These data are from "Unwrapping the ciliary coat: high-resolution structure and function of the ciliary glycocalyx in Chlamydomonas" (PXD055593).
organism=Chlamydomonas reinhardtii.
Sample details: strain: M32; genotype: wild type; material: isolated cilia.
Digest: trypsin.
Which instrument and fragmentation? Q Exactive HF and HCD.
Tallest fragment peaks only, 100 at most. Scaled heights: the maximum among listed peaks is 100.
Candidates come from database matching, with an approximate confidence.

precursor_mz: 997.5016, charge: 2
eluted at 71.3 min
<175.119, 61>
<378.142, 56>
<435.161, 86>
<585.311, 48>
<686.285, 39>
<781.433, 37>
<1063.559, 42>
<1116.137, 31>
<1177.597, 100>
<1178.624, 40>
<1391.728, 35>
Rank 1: [-17.0265]-QEHGPATIGGPGQPVPQGQR
How sure: highly likely
Other contenders: n/a
PTMs: cyclisation to pyroglutamate on the N-terminus
Elemental formula: C85H132N28O28
Calculated monoisotopic mass: 1992.9766 Da
Precursor mass error: +6.0 ppm
Intensity explained: 88%
Backbone bonds with an ion: 8 of 19
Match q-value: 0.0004
From protein: 1,3-beta-glucan synthase (CHLRE_13g574900v5, A0A2K3CZX6)
Residues: 170-189
Measured neutral mass: 1992.989 Da
Explained peaks:
- 175.119: y1
- 585.311: y5
- 781.433: y7
- 1063.559: y10
- 1177.597: y12
- 1391.728: y14
- 378.142: b3
- 435.161: b4
- 686.285: b7-H2O